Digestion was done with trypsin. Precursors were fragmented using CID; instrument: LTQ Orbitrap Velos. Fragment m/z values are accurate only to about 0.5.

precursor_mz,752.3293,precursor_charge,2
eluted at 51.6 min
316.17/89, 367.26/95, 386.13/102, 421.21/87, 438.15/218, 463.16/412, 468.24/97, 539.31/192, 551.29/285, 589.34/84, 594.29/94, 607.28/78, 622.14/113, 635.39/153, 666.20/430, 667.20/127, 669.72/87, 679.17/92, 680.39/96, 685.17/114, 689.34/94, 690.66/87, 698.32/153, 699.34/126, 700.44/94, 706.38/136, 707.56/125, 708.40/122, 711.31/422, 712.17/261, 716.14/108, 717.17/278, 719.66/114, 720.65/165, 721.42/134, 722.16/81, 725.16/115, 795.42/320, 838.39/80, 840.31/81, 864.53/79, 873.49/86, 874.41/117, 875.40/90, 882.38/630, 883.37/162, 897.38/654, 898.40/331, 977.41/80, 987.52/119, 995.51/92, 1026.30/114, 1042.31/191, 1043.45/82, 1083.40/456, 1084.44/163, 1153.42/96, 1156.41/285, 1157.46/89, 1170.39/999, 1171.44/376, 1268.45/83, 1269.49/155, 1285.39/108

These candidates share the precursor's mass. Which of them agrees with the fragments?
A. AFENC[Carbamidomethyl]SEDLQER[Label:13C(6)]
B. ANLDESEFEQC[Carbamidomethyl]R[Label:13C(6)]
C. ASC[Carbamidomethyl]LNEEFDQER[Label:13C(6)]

Final answer: A, AFENC[Carbamidomethyl]SEDLQER[Label:13C(6)]. Per candidate, the matched b and y ions number 11 for A, 3 for B and 3 for C.

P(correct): 0.99
Ions assigned: 882.38 -> y7, 666.20 -> y5, 795.42 -> y6, 551.29 -> y4, 1156.41 -> y9, 438.15 -> y3, 1042.31 -> y8, 883.37 -> y7 isotope, 667.20 -> y5 isotope, 622.14 -> b5, 1285.39 -> y10, 1157.46 -> y9 isotope, 1268.45 -> y10-NH3, 1043.45 -> y8 isotope, 864.53 -> y7-H2O